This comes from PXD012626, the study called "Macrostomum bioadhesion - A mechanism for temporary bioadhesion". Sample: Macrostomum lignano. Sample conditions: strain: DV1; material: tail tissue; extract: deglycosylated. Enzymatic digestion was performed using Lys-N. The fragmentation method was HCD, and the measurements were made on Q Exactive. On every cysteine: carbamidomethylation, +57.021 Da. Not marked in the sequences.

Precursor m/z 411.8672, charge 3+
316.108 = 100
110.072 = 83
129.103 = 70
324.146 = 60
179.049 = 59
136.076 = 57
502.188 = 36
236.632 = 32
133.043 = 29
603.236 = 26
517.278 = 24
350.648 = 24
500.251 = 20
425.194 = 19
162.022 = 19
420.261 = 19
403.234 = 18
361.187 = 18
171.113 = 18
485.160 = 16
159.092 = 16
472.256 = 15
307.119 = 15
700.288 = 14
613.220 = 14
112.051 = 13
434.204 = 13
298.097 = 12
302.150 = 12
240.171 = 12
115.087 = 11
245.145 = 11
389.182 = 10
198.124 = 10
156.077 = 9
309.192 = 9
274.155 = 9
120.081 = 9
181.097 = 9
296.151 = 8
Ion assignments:
y1 +C	179.049
y2 +H	316.108
y3 +W	502.188
y4 +T	603.236
y5 +P	700.288
y5++	350.648
b2++ +KK	129.103
b3 +Y	420.261
y2-H2O	298.097
b2-NH3	240.171
b3-NH3	403.234
b4-NH3	517.278
internal WH-CO	296.151
internal WH	324.146
internal TWH	425.194
H immonium	110.072
C(cam) immonium	133.043
Y immonium	136.076
W immonium	159.092
Likeliest peptide: KKYNPTWHC
Confidence: firm, 99%
Molecular formula: C56H80N16O14S
Error: +3.0 ppm
Matched intensity: 70%
Backbone bonds with an ion: 7 of 8
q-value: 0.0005